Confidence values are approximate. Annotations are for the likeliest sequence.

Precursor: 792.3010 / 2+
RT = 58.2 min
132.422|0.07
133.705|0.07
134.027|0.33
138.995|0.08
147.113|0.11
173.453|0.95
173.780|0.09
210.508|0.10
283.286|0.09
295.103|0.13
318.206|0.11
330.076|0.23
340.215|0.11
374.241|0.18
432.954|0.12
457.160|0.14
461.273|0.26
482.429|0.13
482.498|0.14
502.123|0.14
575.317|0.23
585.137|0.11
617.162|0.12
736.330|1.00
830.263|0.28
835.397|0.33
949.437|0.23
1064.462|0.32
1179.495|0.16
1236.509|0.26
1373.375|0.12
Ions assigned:
m/z 147.113: y1 +K
m/z 374.241: y3 +NL
m/z 461.273: y4 +S
m/z 575.317: y5 +N
m/z 736.330: y6 +C[Carboxymethyl]
m/z 835.397: y7 +V
m/z 949.437: y8 +N
m/z 1064.462: y9 +D
m/z 1179.495: y10 +D
m/z 1236.509: y11 +G
m/z 330.076: b3-H2O
m/z 502.123: b5-H2O
m/z 617.162: b6-H2O
m/z 830.263: b8-H2O
Putative IDs: {"EGC[Carboxymethyl]GDDNVC[Carboxymethyl]NSNLK": 0.99}
Chemical formula: C59H94N18O29S2; Theoretical neutral mass: 1582.5876 Da; Precursor error: -0.1 ppm; Cleavages seen: 10 of 13; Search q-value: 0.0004

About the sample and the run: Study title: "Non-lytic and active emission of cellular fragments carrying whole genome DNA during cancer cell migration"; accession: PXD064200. Sampled organism(s): Mus musculus. Protease for the digest: trypsin. Recorded on Orbitrap Fusion.